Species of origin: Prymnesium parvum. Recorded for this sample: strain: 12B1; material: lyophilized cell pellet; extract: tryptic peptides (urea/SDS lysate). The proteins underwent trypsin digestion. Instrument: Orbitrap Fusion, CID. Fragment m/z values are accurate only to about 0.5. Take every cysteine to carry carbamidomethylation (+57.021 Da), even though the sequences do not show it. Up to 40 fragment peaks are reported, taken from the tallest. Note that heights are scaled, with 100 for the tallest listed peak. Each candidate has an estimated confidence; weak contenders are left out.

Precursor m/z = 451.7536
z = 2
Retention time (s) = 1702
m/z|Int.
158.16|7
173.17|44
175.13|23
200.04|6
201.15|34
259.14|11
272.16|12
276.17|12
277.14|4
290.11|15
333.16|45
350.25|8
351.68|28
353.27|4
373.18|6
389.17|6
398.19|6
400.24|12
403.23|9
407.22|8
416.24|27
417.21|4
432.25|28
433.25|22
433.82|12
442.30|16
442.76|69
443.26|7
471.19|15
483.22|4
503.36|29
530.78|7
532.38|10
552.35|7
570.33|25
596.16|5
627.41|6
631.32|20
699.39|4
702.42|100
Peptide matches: {"SIAQAVGTR": 0.99}
Molecular formula: C37H67N13O13 | Monoisotopic mass: 901.4981 Da | Mass error: -6.1 ppm | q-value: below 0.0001 | Protein: HTH myb-type domain-containing protein (AB1Y20_007865, A0AB34IT42) | Precursor neutral mass: 901.493 Da | Residues the ladder does not order: S1-I2
Fragment annotation: y1-NH3 158.16 | a2 173.17 | y1 175.13 | b2 201.15 | y2-NH3 259.14 | b3 272.16 | y2 276.17 | y3 333.16 | y7++ 351.68 | b4 400.24 | y4 432.25 | precursor-H2O++ 442.76 | b5 471.19 | y5 503.36 | b6-H2O 552.35 | b6 570.33 | b7 627.41 | y6 631.32 | y7 702.42